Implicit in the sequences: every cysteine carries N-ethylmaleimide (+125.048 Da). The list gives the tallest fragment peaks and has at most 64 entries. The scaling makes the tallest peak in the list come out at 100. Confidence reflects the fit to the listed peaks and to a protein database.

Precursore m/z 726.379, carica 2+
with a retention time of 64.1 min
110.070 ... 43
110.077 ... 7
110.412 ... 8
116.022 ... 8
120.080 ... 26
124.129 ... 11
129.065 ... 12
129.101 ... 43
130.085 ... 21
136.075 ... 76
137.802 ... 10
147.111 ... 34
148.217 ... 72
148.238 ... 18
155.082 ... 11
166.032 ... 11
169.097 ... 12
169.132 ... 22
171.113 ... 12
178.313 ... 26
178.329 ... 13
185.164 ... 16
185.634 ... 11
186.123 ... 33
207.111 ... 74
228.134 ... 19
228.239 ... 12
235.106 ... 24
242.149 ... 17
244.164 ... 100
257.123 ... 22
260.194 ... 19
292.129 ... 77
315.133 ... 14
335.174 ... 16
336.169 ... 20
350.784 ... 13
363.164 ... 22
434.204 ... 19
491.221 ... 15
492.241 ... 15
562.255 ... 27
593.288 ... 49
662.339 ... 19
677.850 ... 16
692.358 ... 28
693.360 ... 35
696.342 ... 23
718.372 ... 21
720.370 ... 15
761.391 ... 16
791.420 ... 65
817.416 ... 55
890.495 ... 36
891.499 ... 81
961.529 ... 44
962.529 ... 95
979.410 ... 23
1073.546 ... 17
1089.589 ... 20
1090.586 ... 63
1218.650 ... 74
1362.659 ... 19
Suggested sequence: AYGAQAVVVSFDPK
Confidence in the match: 99%
Competing matches: none
Modifications: none; Chemical formula: C67H102N16O20; Calculated monoisotopic mass: 1450.7456 Da; Share of listed intensity explained: 42%; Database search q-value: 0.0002; Cleavage: one end was not made by the enzyme; Order not shown by the fragments: A1-Y2, S10-D12
Matched peaks: 147.11 y1 +K, 244.16 y2 +P, 593.29 y5 +SFD, 692.36 y6 +V, 791.42 y7 +V, 890.50 y8 +V, 961.53 y9 +A, 1089.59 y10 +Q, 235.11 b2 +AY, 292.13 b3 +G, 363.16 b4 +A, 491.22 b5 +Q, 562.26 b6 +A, 129.10 y1-H2O, 130.09 y1-NH3, 207.11 a2, 257.12 internal-GAQ, 120.08 immonium F, 136.08 immonium Y

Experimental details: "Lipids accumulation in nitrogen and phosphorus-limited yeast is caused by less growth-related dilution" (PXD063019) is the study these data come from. The study covers Yarrowia lipolytica and Rhodotorula toruloides. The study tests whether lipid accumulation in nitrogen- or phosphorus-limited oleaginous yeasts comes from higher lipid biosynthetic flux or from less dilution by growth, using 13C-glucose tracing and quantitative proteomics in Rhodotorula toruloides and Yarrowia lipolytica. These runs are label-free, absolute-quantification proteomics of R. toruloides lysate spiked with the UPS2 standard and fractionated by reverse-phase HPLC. Proteins were proteolysed with trypsin. Fragmented by HCD.